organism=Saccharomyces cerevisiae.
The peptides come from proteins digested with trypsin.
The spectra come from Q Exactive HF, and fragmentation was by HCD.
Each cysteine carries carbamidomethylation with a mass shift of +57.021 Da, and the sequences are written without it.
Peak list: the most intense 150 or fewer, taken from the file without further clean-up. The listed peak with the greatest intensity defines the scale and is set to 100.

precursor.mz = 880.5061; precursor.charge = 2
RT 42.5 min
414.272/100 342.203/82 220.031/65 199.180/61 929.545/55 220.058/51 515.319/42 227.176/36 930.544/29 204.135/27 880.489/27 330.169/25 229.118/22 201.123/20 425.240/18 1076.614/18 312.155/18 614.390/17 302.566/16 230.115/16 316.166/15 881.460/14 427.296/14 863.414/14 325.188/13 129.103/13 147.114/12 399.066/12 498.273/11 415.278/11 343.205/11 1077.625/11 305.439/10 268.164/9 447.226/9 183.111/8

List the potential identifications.
1. LIDLTQFPAFVTPLGK [99%]

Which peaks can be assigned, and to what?
y1-H2O 129.10
y1 147.11
internal-VT-H2O 183.11
a2 199.18
internal-VT 201.12
y2 204.14
b2 227.18
internal-ID 229.12
internal-TQ 230.12
internal-PLG 268.16
internal-DLT-H2O 312.16
internal-FPA 316.17
internal-DLT 330.17
b3 342.20
b3 13C 343.21
y4 414.27
y4 13C 415.28
y5 515.32
y6 614.39
y9 929.55
y9 13C 930.54
y10 1076.61
y10 13C 1077.63